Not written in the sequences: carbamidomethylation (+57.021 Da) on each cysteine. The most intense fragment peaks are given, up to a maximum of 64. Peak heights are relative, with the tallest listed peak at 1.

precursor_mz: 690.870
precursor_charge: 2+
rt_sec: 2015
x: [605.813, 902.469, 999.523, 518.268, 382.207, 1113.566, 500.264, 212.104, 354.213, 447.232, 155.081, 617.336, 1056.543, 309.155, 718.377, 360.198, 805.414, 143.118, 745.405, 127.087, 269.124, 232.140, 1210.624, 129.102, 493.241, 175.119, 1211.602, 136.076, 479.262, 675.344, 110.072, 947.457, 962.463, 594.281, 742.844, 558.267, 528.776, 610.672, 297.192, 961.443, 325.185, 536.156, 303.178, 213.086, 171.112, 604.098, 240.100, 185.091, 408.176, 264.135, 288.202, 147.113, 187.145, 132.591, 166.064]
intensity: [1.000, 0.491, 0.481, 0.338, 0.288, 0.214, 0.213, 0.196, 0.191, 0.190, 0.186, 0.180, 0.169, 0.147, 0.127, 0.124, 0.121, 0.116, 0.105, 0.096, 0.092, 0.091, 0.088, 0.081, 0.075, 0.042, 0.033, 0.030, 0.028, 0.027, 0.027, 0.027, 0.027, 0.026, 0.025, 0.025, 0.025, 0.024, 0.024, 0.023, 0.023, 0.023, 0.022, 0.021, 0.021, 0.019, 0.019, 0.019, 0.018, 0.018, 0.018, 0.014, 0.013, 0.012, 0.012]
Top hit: GLPGGPPSTVASGAGR
Certainty: 90%
Modified residues: none | Molecular formula: C58H97N19O20 | Theoretical neutral mass: 1379.7157 Da | Share of listed intensity explained: 87% | Backbone bonds with an ion: 14 of 15 | Organism: Homo sapiens | Residues whose order the peaks leave open: G1-L2
Assigned peaks: 127.087 internal PG-CO, 143.118 a2+, 155.081 internal PG, 171.112 b2+, 175.119 y1+, 185.091 internal PS, 212.104 internal PGG, 232.140 y2+, 297.192 a4+, 303.178 y3+, 309.155 internal PGGP, 325.185 b4+, 354.213 a5+, 360.198 y4+, 382.207 b5+, 447.232 y5+, 479.262 b6+, 493.241 internal PGGPPS, 500.264 y11++, 518.268 y6+, 528.776 y12++, 605.813 y14++, 617.336 y7+, 718.377 y8+, 805.414 y9+, 902.469 y10+, 999.523 y11+, 1056.543 y12+, 1113.566 y13+, 1210.624 y14+

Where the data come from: Material from Homo sapiens was analysed. The digest was prepared with trypsin. Fragmentation technique: HCD.